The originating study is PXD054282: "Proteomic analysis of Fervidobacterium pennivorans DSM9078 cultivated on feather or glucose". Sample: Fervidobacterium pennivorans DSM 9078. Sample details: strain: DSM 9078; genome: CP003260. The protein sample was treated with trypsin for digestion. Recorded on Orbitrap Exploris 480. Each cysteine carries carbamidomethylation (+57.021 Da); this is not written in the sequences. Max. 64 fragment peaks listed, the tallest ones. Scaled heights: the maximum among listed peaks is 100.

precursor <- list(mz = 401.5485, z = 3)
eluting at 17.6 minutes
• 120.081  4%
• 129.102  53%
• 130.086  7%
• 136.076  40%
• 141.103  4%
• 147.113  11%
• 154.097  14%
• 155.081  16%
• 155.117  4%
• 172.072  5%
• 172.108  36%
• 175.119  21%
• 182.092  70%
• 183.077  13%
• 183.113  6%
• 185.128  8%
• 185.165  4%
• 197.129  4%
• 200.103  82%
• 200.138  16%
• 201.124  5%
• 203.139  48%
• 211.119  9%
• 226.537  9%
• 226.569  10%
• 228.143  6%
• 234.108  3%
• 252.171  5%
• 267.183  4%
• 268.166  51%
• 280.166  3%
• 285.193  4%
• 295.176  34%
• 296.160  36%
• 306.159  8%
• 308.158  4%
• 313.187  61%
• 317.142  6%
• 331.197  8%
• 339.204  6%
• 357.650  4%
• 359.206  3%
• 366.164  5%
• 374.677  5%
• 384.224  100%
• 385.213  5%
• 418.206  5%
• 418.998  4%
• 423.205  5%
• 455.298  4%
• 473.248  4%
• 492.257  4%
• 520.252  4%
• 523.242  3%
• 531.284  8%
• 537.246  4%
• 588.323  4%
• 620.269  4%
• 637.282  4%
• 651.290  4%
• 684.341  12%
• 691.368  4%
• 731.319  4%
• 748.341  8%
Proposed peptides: {"NIKVPNNTM(+15.99)R": 0.90}
PTMs: oxidation on M9
Monoisotopic mass: 1201.6237 Da
Precursor mass error: -0.1 ppm
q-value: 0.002
Taxon: Fervidobacterium pennivorans
Neutral mass: 1201.624 Da
Fragment assignments:
175.119	y1
423.205	y3
537.246	y4
651.290	y5
748.341	y6
374.677	y6++
455.298	b4
359.206	y3-CH4SO
473.248	y4-CH4SO
317.142	y5-H2O++
684.341	y6-CH4SO
731.319	y6-NH3
366.164	y6-NH3++
339.204	b3-NH3
268.166	b5-NH3++
200.138	a2